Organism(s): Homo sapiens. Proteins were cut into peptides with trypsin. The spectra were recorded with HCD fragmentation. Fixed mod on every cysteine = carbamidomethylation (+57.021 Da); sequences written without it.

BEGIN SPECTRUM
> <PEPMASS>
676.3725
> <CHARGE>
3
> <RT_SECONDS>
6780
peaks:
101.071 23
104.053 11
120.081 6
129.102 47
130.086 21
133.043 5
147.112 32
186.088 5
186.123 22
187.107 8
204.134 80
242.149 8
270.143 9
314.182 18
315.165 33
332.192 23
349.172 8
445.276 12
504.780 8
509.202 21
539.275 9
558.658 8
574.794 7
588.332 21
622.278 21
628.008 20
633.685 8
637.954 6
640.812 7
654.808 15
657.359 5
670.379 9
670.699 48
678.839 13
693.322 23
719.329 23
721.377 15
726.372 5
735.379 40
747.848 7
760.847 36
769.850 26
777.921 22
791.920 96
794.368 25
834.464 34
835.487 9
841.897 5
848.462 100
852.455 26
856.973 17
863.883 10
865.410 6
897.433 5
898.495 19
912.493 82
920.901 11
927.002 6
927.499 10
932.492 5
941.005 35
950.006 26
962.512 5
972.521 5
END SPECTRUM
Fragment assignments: 101.07: a2; 129.10: y1-H2O; 130.09: y1-NH3; 133.04: immonium C(cam); 147.11: y1; 186.09: int. QG; 186.12: y2-H2O; 187.11: y2-NH3; 204.13: y2; 242.15: int. LQ; 314.18: y3-H2O; 315.17: y3-NH3; 332.19: y3; 445.28: y4; 504.78: b9^2; 588.33: y10^2; 633.69: y16^3; 670.70: precursor-NH3^3; 678.84: b12^2; 726.37: b13-H2O^2; 735.38: b13^2; 791.92: b14^2; 848.46: b15^2; 852.46: b8; 912.49: b16^2; 932.49: b17-NH3^2; 941.01: b17^2
Top candidate: GAPERILDRCSTILLQGK (0.90)
Theoretical neutral mass: 2026.0993 Da
Error: -1.8 ppm
Explained intensity: 62%
Precursor neutral mass: 2026.096 Da